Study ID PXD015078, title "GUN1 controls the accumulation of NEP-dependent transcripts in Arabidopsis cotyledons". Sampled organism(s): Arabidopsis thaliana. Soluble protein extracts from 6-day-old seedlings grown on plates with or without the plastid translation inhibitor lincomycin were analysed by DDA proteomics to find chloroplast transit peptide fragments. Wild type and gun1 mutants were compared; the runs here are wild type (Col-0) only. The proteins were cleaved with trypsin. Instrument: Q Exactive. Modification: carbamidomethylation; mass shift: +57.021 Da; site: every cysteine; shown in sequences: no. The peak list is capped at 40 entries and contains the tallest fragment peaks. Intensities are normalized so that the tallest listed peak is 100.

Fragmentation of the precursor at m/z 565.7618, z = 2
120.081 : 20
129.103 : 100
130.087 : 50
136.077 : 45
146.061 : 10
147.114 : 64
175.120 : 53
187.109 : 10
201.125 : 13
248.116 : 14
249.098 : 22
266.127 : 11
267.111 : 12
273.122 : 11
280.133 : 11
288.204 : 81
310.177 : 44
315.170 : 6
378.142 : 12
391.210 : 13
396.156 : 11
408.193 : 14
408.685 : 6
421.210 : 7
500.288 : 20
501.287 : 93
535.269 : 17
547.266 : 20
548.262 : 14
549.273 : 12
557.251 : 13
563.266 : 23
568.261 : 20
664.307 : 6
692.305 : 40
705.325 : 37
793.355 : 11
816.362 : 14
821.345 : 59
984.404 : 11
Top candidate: [-17.0265]-QSVQHEEYK
Reliability: firm, 99%
Chemical formula: C49H71N13O18 | Calculated mass: 1129.5040 Da | Share of listed intensity explained: 64% | Bonds covered: 5 of 8 | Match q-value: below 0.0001 | Protein: VAMP-like protein YKT61 (YKT61, Q9ZRD6) | Position in protein: 59-67 | Neutral mass: 1129.509 Da | Order taken from the database: Q1-Q4
Assigned peaks: 129.103 (y1-H2O); 130.087 (y1-NH3); 136.077 (imm Y); 147.114 (y1); 187.109 (internal SV); 249.098 (internal HE-H2O); 266.127 (internal QH); 267.111 (internal HE); 280.133 (b3-H2O); 310.177 (y2); 315.170 (internal SVQ); 378.142 (internal HEE-H2O); 396.156 (internal HEE); 408.193 (b4-H2O); 408.685 (y6-NH3++); 421.210 (y3-H2O); 535.269 (a5); 557.251 (precursor-NH3++); 563.266 (b5); 568.261 (y4); 664.307 (a6); 692.305 (b6); 705.325 (y5); 793.355 (a7); 816.362 (y6-NH3); 821.345 (b7); 984.404 (b8)